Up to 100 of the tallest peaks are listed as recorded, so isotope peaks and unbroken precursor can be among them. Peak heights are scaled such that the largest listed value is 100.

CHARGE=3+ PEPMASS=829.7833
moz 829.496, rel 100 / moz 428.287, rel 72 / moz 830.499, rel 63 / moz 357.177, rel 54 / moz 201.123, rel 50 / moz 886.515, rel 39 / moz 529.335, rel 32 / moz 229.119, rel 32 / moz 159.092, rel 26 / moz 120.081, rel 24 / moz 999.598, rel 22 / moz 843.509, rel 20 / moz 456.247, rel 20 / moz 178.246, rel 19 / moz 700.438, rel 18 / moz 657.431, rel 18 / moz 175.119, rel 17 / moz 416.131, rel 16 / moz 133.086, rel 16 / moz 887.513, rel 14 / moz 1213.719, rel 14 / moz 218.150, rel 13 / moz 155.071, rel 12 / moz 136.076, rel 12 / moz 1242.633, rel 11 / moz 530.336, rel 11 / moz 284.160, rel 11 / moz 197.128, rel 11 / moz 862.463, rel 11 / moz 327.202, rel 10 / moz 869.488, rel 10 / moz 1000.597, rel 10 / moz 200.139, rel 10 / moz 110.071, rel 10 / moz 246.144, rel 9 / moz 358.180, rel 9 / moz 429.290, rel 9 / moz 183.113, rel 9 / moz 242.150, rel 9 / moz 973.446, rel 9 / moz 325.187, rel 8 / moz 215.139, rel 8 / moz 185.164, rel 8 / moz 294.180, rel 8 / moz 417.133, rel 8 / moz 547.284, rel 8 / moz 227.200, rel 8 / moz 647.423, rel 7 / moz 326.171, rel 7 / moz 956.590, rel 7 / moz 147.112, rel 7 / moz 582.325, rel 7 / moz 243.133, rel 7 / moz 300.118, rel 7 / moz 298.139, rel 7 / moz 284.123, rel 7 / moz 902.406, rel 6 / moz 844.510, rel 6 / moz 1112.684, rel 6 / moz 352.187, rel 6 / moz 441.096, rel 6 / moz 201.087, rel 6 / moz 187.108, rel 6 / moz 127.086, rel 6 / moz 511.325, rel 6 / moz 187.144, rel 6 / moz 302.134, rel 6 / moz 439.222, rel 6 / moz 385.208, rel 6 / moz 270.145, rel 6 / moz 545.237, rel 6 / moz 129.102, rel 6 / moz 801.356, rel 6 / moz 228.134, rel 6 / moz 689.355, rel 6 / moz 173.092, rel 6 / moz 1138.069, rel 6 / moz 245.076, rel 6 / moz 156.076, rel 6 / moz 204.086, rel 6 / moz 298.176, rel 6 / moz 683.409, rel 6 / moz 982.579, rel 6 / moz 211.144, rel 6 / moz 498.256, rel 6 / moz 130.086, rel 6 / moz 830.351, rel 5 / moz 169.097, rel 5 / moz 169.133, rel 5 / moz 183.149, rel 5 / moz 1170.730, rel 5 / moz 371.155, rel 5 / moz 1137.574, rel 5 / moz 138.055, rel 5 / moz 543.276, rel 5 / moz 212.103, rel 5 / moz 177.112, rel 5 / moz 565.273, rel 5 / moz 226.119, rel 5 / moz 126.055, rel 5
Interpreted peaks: 147.112 -> y1, 218.150 -> y2, 428.287 -> y4, 529.335 -> y5, 700.438 -> y6, 886.515 -> y7, 999.598 -> y8, 1112.684 -> y9, 1213.719 -> y10, 229.119 -> b2, 357.177 -> b3, 456.247 -> b4, 543.276 -> b5, 973.446 -> b9, 129.102 -> y1-H2O, 130.086 -> y1-NH3, 200.139 -> y2-H2O, 511.325 -> y5-H2O, 683.409 -> y6-NH3, 869.488 -> y7-NH3, 982.579 -> y8-NH3, 439.222 -> b4-NH3, 201.123 -> a2, 169.097 -> internal-VS-H2O, 173.092 -> internal-TA, 183.149 -> internal-PL-CO, 187.108 -> internal-VS, 187.144 -> internal-LT-CO, 197.128 -> internal-LT-H2O, 201.087 -> internal-AE, 211.144 -> internal-PL, 215.139 -> internal-LT, 228.134 -> internal-QV, 242.150 -> internal-LQ, 284.123 -> internal-ETA-H2O, 302.134 -> internal-ETA, 159.092 -> immonium W, 358.180 -> b3 M+1, 429.290 -> y4 M+1, 530.336 -> y5 M+1, 887.513 -> y7 M+1, 1000.597 -> y8 M+1
Candidates:
  DLQVSETAETSLTLLWK(carb)TPLAK (probable)
Modified residues: carbamylation on K17
Elemental formula: C111H183N27O37
Monoisotopic mass: 2486.3268 Da
Mass error: +0.5 ppm
Explained intensity: 49%
Cleavages seen: 14 of 21
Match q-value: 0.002
Protein: Tenascin (TNC, P24821)
Position in protein: 990-1011
Residues the ladder does not order: D1-L2, E6-E9, T10-L12, P19-L20

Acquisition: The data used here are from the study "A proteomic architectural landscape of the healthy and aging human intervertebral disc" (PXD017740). Organism: Homo sapiens. Experimental condition: material: intervertebral disc; extract: 4M guanidine hydrochloride extract, tryptic peptides; fraction: high pH reversed-phase fraction 2. Cleaved with trypsin. These are HCD spectra acquired on Orbitrap Fusion Lumos.